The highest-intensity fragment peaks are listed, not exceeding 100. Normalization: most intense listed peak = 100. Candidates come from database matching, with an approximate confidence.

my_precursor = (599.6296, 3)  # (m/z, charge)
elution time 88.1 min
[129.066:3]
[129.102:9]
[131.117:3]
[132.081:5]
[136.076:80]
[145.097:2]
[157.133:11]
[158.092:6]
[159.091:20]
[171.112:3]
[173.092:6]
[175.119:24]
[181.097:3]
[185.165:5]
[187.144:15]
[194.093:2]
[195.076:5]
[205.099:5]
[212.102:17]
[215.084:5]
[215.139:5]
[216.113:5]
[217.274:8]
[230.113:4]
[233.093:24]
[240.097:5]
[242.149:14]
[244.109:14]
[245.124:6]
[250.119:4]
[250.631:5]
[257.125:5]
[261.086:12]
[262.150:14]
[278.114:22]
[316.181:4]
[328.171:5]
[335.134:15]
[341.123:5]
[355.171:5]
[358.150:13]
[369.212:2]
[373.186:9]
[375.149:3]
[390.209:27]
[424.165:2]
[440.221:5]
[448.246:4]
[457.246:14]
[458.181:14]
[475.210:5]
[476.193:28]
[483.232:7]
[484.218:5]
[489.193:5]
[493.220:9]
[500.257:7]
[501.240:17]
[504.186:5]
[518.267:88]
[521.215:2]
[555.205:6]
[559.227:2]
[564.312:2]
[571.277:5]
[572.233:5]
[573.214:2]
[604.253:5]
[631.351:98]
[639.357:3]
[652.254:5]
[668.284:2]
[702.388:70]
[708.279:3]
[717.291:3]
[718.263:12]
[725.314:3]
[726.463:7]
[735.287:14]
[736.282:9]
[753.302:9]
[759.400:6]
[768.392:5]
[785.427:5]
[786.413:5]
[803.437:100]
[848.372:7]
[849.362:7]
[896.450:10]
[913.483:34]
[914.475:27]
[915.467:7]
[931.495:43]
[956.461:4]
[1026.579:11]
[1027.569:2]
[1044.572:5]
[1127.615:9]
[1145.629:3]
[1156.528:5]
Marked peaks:
175.119,y1
262.150,y2
390.209,y3
518.267,y4
631.351,y5
316.181,y5(2+)
702.388,y6
803.437,y7
931.495,y8
1044.572,y9
1145.629,y10
278.114,b2
335.134,b3
521.215,b4
652.254,b5
753.302,b6
158.092,y1-NH3
245.124,y2-NH3
373.186,y3-NH3
500.257,y4-H2O
501.240,y4-NH3
250.631,y4-H2O(2+)
785.427,y7-H2O
786.413,y7-NH3
913.483,y8-H2O
914.475,y8-NH3
457.246,y8-H2O(2+)
1127.615,y10-H2O
564.312,y10-H2O(2+)
261.086,b2-NH3
504.186,b4-NH3
735.287,b6-H2O
736.282,b6-NH3
848.372,b7-H2O
849.362,b7-NH3
250.119,a2
493.220,a4
145.097,internal-TA-CO
173.092,internal-TA
187.144,internal-TI-CO
205.099,internal-MT-CO
212.102,internal-QT-H2O
215.084,internal-MT-H2O
215.139,internal-TI
216.113,internal-GW-CO
230.113,internal-QT
233.093,internal-MT
242.149,internal-IQ
244.109,internal-GW
257.125,internal-QQ
358.150,internal-NGW
375.149,internal-GWM
476.193,internal-GWMT
489.193,internal-NGWM
136.076,imm Y
159.091,imm W
Proposed sequence: YNGWMTIQTAIQQSR
Assignment confidence: very high
Not ruled out: none
Mods: none | Calculated monoisotopic mass: 1795.8676 Da | Cleavages seen: 13 of 14 | From protein: Penicillin-binding protein PBP1A (pbp1a, A0AAX1K0V0) | Protein positions: 445-459 | Precursor neutral mass: 1795.867 Da | Stretches of unproven order: Y1-N2

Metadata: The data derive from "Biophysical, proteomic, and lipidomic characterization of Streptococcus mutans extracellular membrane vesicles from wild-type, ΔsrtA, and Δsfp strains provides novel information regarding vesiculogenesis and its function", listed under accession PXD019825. The biological source of the sample is Streptococcus mutans serotype C. Proteins were cut into peptides with trypsin. Instrument of acquisition: Q Exactive HF.